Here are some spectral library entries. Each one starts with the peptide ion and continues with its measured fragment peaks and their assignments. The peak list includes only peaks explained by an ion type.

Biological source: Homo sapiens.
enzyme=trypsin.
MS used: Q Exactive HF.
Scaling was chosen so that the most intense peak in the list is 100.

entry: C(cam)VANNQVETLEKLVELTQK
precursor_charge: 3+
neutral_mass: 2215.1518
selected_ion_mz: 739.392
peakList:
  101.071: 5  # Imm-Q
  102.056: 5  # Imm-E
  129.102: 21  # y1-H2O
  130.086: 3  # y1-NH3
  133.043: 13  # a1
  147.113: 13  # y1
  232.111: 100  # a2
  257.161: 4  # y2-H2O
  258.145: 10  # y2-NH3
  260.107: 22  # b2
  275.173: 3  # y2
  300.130: 3  # int(ANN)
  331.146: 4  # b3
  376.218: 12  # y3
  489.302: 4  # y4
  618.344: 4  # y5
  717.409: 10  # y6
  830.494: 4  # y7
  971.515: 3  # b17++
Estimated probability: 99%

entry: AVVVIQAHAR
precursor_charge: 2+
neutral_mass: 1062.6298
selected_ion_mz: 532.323
peakList:
  101.071: 20  # Imm-Q
  110.071: 90  # Imm-H
  143.118: 32  # a2
  171.112: 58  # b2
  175.119: 100  # y1
  270.182: 26  # b3
  582.307: 34  # y5
  695.391: 32  # y6
  794.457: 34  # y7
  893.525: 19  # y8
Estimated probability: 99%